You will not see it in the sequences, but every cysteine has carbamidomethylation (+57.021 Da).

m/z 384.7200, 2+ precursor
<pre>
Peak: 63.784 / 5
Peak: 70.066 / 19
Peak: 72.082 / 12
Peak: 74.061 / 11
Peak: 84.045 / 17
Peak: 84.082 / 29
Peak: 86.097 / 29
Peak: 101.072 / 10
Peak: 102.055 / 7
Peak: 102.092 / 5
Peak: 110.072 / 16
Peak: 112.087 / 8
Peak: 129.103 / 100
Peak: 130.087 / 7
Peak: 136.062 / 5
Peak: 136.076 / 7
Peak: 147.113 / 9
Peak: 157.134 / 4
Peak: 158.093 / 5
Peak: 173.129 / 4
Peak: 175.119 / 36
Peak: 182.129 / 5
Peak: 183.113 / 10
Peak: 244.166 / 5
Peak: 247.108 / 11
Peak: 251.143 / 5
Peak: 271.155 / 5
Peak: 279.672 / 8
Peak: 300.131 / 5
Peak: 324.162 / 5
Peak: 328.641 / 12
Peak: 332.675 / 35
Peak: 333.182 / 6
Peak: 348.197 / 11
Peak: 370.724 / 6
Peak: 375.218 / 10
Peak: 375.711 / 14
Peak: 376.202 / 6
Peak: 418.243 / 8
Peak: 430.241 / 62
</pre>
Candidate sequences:
1) (-17.03)-QVKPSAR (confidence 0.90)
PTMs: cyclisation to pyroglutamate on the N-terminus
Formula: C33H57N11O10
Theoretical neutral mass: 767.4290 Da
Intensity explained: 44%
Order not fixed by the main ion series: Q1-V2, S5-A6
Peak assignments:
<pre>
Peak: 63.784 / 5 unassigned
Peak: 70.066 / 19 Imm-P
Peak: 72.082 / 12 Imm-V
Peak: 74.061 / 11 unassigned
Peak: 84.045 / 17 a1
Peak: 84.082 / 29 Imm-K-NH3
Peak: 86.097 / 29 unassigned
Peak: 101.072 / 10 Imm-Q
Peak: 102.055 / 7 unassigned
Peak: 102.092 / 5 unassigned
Peak: 110.072 / 16 unassigned
Peak: 112.087 / 8 Imm-R-NH3
Peak: 129.103 / 100 unassigned
Peak: 130.087 / 7 unassigned
Peak: 136.062 / 5 unassigned
Peak: 136.076 / 7 unassigned
Peak: 147.113 / 9 unassigned
Peak: 157.134 / 4 unassigned
Peak: 158.093 / 5 y1-NH3
Peak: 173.129 / 4 unassigned
Peak: 175.119 / 36 y1
Peak: 182.129 / 5 unassigned
Peak: 183.113 / 10 a2
Peak: 244.166 / 5 unassigned
Peak: 247.108 / 11 unassigned
Peak: 251.143 / 5 unassigned
Peak: 271.155 / 5 y5-NH3++
Peak: 279.672 / 8 y5++
Peak: 300.131 / 5 unassigned
Peak: 324.162 / 5 unassigned
Peak: 328.641 / 12 unassigned
Peak: 332.675 / 35 unassigned
Peak: 333.182 / 6 y3
Peak: 348.197 / 11 unassigned
Peak: 370.724 / 6 unassigned
Peak: 375.218 / 10 unassigned
Peak: 375.711 / 14 precursor-H2O++
Peak: 376.202 / 6 precursor-NH3++
Peak: 418.243 / 8 b4-H2O
Peak: 430.241 / 62 y4
</pre>

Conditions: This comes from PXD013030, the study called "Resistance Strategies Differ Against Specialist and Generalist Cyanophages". The sample: organism: Synechococcus; treatment: cyanophage infection. The protease used was trypsin. Acquisition details: instrument Q Exactive, fragmentation HCD.